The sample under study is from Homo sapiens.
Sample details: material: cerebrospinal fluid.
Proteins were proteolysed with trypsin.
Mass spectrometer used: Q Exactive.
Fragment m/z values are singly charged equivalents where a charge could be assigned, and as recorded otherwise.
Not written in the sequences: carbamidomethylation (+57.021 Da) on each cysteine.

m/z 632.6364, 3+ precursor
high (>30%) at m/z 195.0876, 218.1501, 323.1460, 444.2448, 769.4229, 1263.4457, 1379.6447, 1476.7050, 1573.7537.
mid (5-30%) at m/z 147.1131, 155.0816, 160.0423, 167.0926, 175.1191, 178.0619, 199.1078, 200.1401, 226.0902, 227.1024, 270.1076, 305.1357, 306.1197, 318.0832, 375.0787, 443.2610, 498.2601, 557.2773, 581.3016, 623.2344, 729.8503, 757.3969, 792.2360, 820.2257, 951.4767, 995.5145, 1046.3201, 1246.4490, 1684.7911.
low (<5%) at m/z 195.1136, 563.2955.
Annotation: 167.0926 (a2); 175.1191 (y1); 195.0876 (b2); 195.1136 (internal PP); 199.1078 (internal PE-CO); 227.1024 (internal PE); 305.1357 (b3-H2O); 306.1197 (b3-NH3); 323.1460 (b3); 557.2773 (y5); 729.8503 (y14-H2O^2+); 757.3969 (y7); 951.4767 (y9); 1379.6447 (y13); 1476.7050 (y14); 1573.7537 (y15); 1684.7911 (y16-NH3)
Peptide call: GHQPPPEMAGHSLASSHR
Estimated probability: 90%
Runners-up: none
Modified residues: none
Molecular formula: C79H122N28O25S
Precursor mass error: +0.9 ppm
Intensity explained: 51%
Bonds covered: 8 of 17
From protein: Calsyntenin-3 (CLSTN3, Q9BQT9)
Protein's organism: Homo sapiens
Neutral mass: 1894.887 Da
Order not fixed by the main ion series: G1-H2, P6-A9, G10-H11, S12-L13, A14-H17